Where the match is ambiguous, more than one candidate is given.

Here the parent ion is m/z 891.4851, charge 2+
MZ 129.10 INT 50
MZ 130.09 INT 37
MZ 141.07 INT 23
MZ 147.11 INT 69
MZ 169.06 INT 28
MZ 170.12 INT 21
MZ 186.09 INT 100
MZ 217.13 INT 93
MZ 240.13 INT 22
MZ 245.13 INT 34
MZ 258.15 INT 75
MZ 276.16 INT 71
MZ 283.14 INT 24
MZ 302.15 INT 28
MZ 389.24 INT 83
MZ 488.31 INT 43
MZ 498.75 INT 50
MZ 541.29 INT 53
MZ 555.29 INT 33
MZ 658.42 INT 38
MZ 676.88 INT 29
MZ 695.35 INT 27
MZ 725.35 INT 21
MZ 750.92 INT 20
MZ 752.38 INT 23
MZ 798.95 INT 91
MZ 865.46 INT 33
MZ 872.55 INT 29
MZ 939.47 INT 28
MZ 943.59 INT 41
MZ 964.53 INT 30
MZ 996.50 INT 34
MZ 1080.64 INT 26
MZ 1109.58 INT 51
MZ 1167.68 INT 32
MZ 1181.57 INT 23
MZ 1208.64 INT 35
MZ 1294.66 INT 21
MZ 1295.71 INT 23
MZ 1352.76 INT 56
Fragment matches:
* 147.11 = y1
* 276.16 = y2
* 389.24 = y3
* 488.31 = y4
* 658.42 = y6
* 872.55 = y7
* 943.59 = y8
* 1080.64 = y9
* 1167.68 = y10
* 1352.76 = y13
* 676.88 = y13^2
* 798.95 = y15^2
* 186.09 = b2
* 283.14 = b3
* 1181.57 = b12
* 1294.66 = b13
* 129.10 = y1-H2O
* 130.09 = y1-NH3
* 258.15 = y2-H2O
* 169.06 = b2-NH3
* 217.13 = int. PF-CO
* 245.13 = int. PF
* 302.15 = int. PFG
Best hit: ANPFGGASHAK(hib)GIVLEK, probability 0.90
Precursor error: +4.7 ppm | Matched intensity: 68% | Cleavages seen: 13 of 16 | Source protein: Small ribosomal subunit protein uS12 (Rps23, P62267) | Protein positions: 38-54 | Species: Mus musculus | Neutral mass: 1780.956 Da | Residues the ladder does not order: A1-N2, G5-A7

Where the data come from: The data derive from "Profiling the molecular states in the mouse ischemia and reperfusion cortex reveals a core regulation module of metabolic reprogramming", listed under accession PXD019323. Biological source: Mus musculus. Digestion of the proteins employed trypsin. MS2 spectra: HCD, acquired on Q Exactive Plus.